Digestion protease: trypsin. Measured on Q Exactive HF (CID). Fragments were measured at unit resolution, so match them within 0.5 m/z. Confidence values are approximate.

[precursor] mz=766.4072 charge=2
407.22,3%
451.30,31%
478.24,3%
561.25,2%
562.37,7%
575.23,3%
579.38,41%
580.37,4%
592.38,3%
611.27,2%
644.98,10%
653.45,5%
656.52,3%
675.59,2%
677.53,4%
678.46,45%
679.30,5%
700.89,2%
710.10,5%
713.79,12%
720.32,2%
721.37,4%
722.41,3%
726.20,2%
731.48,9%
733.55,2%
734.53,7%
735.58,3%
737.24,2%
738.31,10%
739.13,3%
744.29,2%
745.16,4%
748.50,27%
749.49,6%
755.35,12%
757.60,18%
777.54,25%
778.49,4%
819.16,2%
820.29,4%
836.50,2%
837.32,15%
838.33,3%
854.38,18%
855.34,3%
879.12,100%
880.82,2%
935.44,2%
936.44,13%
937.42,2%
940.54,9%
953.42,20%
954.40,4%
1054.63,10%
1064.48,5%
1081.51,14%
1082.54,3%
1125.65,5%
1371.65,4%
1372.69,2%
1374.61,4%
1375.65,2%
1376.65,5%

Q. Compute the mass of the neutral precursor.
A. 1530.800 Da, the result of (m/z minus 1.00728) times 2.

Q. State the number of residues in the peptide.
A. Number of residues: 10.

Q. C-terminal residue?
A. The residue is lysine (K).

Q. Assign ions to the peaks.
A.
  451.30 y1
  579.38 y2
  678.46 y3
  777.54 y4
  940.54 y5
  1054.63 y6
  1125.65 y7
  644.98 y8++
  407.22 b3
  478.24 b4
  592.38 b5
  755.35 b6
  854.38 b7
  953.42 b8
  1081.51 b9
  562.37 y2-NH3
  575.23 b5-NH3
  737.24 b6-H2O
  738.31 b6-NH3
  837.32 b7-NH3
  935.44 b8-H2O
  936.44 b8-NH3
  1064.48 b9-NH3
  757.60 p-H2O++
  580.37 y2 iso1
  679.30 y3 iso1
  739.13 b6-NH3 iso1
  778.49 y4 iso1
  838.33 b7-NH3 iso1
  855.34 b7 iso1
  937.42 b8-NH3 iso1
  954.40 b8 iso1
  1082.54 b9 iso1

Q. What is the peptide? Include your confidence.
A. DQYANYVVQK(+304.21) (prob. 99%)